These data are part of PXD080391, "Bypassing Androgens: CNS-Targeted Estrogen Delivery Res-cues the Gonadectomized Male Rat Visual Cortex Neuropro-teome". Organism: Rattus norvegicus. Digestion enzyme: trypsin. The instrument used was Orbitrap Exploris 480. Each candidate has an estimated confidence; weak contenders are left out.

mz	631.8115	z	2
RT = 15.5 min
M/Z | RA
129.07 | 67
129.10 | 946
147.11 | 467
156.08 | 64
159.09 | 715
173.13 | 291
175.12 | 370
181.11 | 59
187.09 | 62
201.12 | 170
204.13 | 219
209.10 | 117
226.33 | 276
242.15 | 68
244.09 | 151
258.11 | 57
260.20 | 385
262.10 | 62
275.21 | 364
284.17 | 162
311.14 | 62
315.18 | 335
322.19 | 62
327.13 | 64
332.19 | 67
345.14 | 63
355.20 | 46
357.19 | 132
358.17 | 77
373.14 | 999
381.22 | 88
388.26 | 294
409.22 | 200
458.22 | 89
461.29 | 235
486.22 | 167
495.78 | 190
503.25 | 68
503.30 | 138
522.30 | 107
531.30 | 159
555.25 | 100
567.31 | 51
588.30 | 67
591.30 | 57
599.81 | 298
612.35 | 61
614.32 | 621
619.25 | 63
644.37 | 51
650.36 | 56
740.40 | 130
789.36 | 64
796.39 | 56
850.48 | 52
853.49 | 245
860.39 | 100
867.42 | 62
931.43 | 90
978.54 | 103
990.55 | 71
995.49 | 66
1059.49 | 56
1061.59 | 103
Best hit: RAEM(ox)N(deam)GLAAQGK
Certainty: 0.85
Formula: C50H87N17O19S; Calculated mass: 1261.6085 Da; Residues the ladder does not order: R1-N5, G6-L7
Peaks accounted for:
  129.10 y1-H2O
  147.11 y1
  599.81 parent-CH4SO++
  204.13 y2
  486.22 b4-H2O
  555.25 b5-CH4SO
  860.39 b8
  931.43 b9
  332.19 y3
  995.49 b10-CH4SO
  789.36 b7
  619.25 b5
  1059.49 b10
  796.39 b8-CH4SO
  644.37 y7